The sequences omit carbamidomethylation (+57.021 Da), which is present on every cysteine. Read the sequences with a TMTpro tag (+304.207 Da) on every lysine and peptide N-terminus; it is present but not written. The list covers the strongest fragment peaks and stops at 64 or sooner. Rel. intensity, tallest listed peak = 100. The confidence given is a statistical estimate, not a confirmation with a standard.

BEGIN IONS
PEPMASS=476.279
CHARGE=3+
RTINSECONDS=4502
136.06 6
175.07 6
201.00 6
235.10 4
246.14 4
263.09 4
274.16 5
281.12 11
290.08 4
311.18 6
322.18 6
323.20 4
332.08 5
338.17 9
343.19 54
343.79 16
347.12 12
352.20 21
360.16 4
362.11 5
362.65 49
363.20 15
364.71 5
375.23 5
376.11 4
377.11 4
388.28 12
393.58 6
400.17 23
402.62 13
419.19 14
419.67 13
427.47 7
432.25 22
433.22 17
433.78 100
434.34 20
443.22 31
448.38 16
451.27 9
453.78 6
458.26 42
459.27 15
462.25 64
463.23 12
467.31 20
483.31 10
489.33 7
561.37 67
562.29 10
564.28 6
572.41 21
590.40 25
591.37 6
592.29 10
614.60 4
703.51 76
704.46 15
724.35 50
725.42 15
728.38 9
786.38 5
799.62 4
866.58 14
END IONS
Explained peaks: 136.06 [immonium Y] | 175.07 [y1+] | 246.14 [y2+] | 281.12 [y5++] | 347.12 [y3+] | 362.65 [y6++] | 419.19 [y7++] | 433.78 [b5++] | 462.25 [y4+] | 463.23 [y4+ iso1] | 483.31 [b6++] | 489.33 [b2+] | 561.37 [y5+] | 562.29 [y5+ iso1] | 572.41 [b3-H2O+] | 590.40 [b3+] | 703.51 [b4+] | 704.46 [b4+ iso1] | 724.35 [y6+] | 725.42 [y6+ iso1] | 866.58 [b5+]
Match: ALTLYVDTAR (99%)
Mods: only the fixed ones
Molecular formula: C58[13C]7H108N14[15N]2O19
Monoisotopic mass: 1425.8152 Da
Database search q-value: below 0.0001
Source protein: Alanine racemase N-terminal domain-containing protein (KY5_4040, A0A291QBW1)
Location: 2-11
Organism: Streptomyces formicae

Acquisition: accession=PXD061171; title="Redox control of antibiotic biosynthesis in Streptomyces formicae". The sample was obtained from Streptomyces formicae. Protein digestion was performed with trypsin. MS/MS on Orbitrap Eclipse, fragmentation by CID. Fragments were measured at unit resolution, so match them within 0.5 m/z.